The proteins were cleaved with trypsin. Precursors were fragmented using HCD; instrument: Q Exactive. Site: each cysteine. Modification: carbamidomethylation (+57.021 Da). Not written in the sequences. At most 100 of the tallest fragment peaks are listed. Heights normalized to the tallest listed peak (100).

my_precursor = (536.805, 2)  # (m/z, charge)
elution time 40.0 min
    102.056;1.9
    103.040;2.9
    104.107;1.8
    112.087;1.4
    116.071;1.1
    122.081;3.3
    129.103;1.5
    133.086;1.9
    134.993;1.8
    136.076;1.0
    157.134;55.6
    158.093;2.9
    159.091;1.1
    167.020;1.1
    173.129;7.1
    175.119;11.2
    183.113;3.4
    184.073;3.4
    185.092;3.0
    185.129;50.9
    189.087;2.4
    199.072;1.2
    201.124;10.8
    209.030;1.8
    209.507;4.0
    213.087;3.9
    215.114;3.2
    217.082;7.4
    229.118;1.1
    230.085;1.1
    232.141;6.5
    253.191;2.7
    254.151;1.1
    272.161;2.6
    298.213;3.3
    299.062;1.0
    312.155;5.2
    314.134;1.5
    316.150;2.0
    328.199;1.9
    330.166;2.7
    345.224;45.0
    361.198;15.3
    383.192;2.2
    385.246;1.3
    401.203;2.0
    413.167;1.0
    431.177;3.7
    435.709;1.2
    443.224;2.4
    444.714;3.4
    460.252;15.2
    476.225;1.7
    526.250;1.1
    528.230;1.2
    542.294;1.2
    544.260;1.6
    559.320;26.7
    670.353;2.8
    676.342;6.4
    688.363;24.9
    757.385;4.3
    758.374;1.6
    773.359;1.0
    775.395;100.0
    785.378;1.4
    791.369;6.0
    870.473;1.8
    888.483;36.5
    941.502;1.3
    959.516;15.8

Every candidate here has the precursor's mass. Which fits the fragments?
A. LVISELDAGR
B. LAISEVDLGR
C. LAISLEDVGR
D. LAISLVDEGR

Option: B; peptide: LAISEVDLGR.

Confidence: 0.99
Peak identities: imm E at 102.056 | imm R-NH3 at 112.087 | a2 at 157.134 | y1-NH3 at 158.093 | int(IS-CO) at 173.129 | y1 at 175.119 | int(IS-H2O) at 183.113 | b2 at 185.129 | int(SE-CO) at 189.087 | int(SE-H2O) at 199.072 | int(IS) at 201.124 | y2-NH3 at 215.114 | int(SE) at 217.082 | int(EV) at 229.118 | y2 at 232.141 | int(AIS-H2O) at 254.151 | int(AIS) at 272.161 | b3 at 298.213 | int(ISE-H2O) at 312.155 | int(SEV) at 316.150 | y3-NH3 at 328.199 | int(ISE) at 330.166 | y3 at 345.224 | b4 at 385.246 | int(AISE) at 401.203 | int(SEVD) at 431.177 | y4-NH3 at 443.224 | y4 at 460.252 | y5-NH3 at 542.294 | y5 at 559.320 | y6-H2O at 670.353 | y6 at 688.363 | y7-H2O at 757.385 | y7-NH3 at 758.374 | y7 at 775.395 | y8-H2O at 870.473 | y8 at 888.483 | y9-H2O at 941.502 | y9 at 959.516